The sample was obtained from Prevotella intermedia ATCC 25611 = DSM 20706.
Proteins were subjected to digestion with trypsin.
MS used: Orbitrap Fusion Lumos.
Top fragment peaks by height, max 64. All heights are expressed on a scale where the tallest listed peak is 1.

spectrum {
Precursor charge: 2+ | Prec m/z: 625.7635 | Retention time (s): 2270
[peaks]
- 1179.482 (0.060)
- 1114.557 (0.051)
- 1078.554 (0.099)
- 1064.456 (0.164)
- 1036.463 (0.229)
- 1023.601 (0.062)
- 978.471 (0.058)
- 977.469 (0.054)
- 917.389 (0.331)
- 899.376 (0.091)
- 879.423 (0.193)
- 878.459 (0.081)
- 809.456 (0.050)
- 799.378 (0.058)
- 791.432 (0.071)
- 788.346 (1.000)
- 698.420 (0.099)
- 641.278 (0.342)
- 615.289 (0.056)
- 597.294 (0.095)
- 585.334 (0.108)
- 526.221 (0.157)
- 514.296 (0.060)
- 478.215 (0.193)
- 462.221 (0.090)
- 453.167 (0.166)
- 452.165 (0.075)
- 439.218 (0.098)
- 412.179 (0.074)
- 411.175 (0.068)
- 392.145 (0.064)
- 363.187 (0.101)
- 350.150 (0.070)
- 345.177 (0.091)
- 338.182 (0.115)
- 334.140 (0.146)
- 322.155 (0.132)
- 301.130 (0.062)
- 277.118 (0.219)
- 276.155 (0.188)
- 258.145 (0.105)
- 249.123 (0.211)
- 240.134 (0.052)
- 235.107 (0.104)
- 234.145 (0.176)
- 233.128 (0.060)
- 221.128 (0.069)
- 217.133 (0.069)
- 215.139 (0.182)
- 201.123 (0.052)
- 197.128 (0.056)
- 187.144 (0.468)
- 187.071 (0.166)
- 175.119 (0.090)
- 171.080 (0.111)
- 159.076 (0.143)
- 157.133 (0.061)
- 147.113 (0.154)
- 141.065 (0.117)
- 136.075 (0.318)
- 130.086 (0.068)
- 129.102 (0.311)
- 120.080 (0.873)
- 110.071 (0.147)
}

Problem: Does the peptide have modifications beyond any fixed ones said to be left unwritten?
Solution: None.

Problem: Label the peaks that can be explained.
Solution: 788.346 (y6) | 120.080 (immonium F) | 641.278 (y5) | 917.389 (y7) | 136.075 (immonium Y) | 129.102 (y1-H2O) | 277.118 (internal FE) | 249.123 (internal FE-CO) | 478.215 (y4) | 234.145 (y2) | 187.071 (b2) | 1064.456 (y8) | 147.113 (y1) | 334.140 (b3) | 159.076 (a2) | 363.187 (y3) | 899.376 (y7-H2O) | 345.177 (y3-H2O) | 130.086 (y1-NH3) | 392.145 (internal DFE) | 1179.482 (y9)

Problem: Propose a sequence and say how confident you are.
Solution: ADFEFYDESK, probability 99%

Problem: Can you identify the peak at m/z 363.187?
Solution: The m/z 363.187 peak is y3, meaning the last 3 residues (ESK), charge 1+.

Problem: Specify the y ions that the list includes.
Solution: y1, y2, y3, y4, y5, y6, y7, y8 and y9.

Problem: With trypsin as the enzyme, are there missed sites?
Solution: None were missed.

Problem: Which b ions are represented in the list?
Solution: b2 and b3.